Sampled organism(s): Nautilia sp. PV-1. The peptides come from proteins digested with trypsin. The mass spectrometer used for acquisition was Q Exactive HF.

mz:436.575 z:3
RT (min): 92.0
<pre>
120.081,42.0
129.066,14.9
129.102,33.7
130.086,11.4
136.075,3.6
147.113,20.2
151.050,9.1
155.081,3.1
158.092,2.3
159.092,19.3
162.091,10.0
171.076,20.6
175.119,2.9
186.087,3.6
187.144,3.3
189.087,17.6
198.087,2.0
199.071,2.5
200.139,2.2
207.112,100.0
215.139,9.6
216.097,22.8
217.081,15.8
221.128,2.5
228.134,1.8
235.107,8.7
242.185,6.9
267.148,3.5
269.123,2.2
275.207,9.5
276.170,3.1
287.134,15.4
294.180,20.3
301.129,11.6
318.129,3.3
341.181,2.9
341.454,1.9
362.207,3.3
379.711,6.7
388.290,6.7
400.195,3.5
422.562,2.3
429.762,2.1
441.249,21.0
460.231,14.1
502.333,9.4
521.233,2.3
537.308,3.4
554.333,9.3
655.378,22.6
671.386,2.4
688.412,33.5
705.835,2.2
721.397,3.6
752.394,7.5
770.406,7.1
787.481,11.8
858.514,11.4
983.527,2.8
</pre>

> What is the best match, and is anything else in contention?
1. SFTNAVWNLKK (0.99)

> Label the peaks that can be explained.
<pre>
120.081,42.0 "Imm-F"
129.066,14.9 "none"
129.102,33.7 "y1-H2O"
130.086,11.4 "y1-NH3"
136.075,3.6 "none"
147.113,20.2 "y1"
151.050,9.1 "none"
155.081,3.1 "none"
158.092,2.3 "int. NA-CO"
159.092,19.3 "Imm-W"
162.091,10.0 "none"
171.076,20.6 "none"
175.119,2.9 "none"
186.087,3.6 "int. NA"
187.144,3.3 "none"
189.087,17.6 "none"
198.087,2.0 "int. TN-H2O"
199.071,2.5 "none"
200.139,2.2 "int. NL-CO"
207.112,100.0 "a2"
215.139,9.6 "none"
216.097,22.8 "int. TN"
217.081,15.8 "none"
221.128,2.5 "none"
228.134,1.8 "int. NL"
235.107,8.7 "b2"
242.185,6.9 "int. LK"
267.148,3.5 "none"
269.123,2.2 "int. TNA-H2O"
275.207,9.5 "y2"
276.170,3.1 "none"
287.134,15.4 "int. TNA"
294.180,20.3 "none"
301.129,11.6 "int. WN"
318.129,3.3 "none"
341.181,2.9 "none"
341.454,1.9 "none"
362.207,3.3 "none"
379.711,6.7 "none"
388.290,6.7 "y3"
400.195,3.5 "int. VWN"
422.562,2.3 "none"
429.762,2.1 "y7++"
441.249,21.0 "none"
460.231,14.1 "none"
502.333,9.4 "y4"
521.233,2.3 "b5"
537.308,3.4 "y9++"
554.333,9.3 "none"
655.378,22.6 "none"
671.386,2.4 "y5-NH3"
688.412,33.5 "y5"
705.835,2.2 "none"
721.397,3.6 "none"
752.394,7.5 "none"
770.406,7.1 "none"
787.481,11.8 "y6"
858.514,11.4 "y7"
983.527,2.8 "none"
</pre>

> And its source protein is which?
D-3-phosphoglycerate dehydrogenase (serA, B9L9K8, Nautilia profundicola), residues 115 to 125.

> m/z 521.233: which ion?
The peak at m/z 521.233 is the ion b5, which here means the first 5 residues (SFTNA), charge 1+.

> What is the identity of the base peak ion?
At m/z 207.112: a2, corresponding to the first 2 residues (SF), charge 1+, minus CO.